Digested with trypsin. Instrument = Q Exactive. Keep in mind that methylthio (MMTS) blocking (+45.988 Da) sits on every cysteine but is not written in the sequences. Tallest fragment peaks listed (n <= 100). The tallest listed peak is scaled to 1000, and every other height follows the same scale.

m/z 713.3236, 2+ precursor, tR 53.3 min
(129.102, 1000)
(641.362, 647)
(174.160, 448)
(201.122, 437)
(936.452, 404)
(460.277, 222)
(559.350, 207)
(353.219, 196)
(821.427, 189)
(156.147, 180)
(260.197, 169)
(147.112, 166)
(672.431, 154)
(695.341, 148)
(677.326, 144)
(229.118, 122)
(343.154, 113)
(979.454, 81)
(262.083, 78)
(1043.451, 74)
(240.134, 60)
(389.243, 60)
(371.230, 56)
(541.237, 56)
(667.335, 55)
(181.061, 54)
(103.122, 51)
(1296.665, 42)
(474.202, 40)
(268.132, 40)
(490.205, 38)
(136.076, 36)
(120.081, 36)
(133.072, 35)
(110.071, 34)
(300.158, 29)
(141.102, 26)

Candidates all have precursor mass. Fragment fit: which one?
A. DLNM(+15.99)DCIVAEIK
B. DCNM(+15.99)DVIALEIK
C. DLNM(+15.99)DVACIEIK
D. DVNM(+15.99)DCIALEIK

A, i.e. DLNM(+15.99)DCIVAEIK. Totals of matched b and y ions: 10 for A, 3 for B, 7 for C and 3 for D.

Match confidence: confident, 99%
Fragment annotation:
| m/z | ion |
|---|---|
| 129.10 | y1-H2O |
| 201.12 | a2 |
| 936.45 | y8 |
| 460.28 | y4 |
| 559.35 | y5 |
| 821.43 | y7 |
| 260.20 | y2 |
| 147.11 | y1 |
| 672.43 | y6 |
| 229.12 | b2 |
| 389.24 | y3 |
| 371.23 | y3-H2O |
| 490.21 | b4 |
| 300.16 | internal-VAE |